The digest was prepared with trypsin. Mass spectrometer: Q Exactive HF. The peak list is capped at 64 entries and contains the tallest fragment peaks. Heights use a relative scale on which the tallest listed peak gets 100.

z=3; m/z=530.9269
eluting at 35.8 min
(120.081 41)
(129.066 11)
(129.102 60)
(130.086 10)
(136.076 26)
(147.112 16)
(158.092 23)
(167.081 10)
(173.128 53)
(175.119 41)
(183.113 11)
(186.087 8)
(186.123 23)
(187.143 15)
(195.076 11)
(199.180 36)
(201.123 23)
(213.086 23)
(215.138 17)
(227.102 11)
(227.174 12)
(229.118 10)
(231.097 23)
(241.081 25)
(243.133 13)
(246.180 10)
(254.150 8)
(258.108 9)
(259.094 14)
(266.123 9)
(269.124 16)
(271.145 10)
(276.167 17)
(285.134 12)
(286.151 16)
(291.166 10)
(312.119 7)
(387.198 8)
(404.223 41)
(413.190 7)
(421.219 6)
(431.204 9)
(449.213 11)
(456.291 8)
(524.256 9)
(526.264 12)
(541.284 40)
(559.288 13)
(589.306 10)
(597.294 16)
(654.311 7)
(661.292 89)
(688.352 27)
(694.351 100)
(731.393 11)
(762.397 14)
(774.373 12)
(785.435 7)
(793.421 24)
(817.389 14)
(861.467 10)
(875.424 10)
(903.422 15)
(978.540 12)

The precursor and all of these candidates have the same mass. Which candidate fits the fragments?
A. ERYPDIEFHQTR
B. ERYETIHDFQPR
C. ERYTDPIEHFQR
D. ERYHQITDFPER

Final answer: A, ERYPDIEFHQTR.

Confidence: confident, 99%
Peak annotations:
175.119 → y1
276.167 → y2
404.223 → y3
541.284 → y4
271.145 → y4++
688.352 → y5
817.389 → y6
286.151 → b2
449.213 → b3
661.292 → b5
774.373 → b6
903.422 → b7
158.092 → y1-NH3
387.198 → y3-NH3
524.256 → y4-NH3
269.124 → b2-NH3
431.204 → b3-H2O
421.219 → a3
875.424 → a7
413.190 → int. FHQ
120.081 → F immonium
136.076 → Y immonium
Apparently also in the isolation window: ILEEEGKVPATYSR (3+, m/z 531.28): b2 227.174, y4 526.264, y5 597.294, y6 694.351, y7 793.421, y9 978.540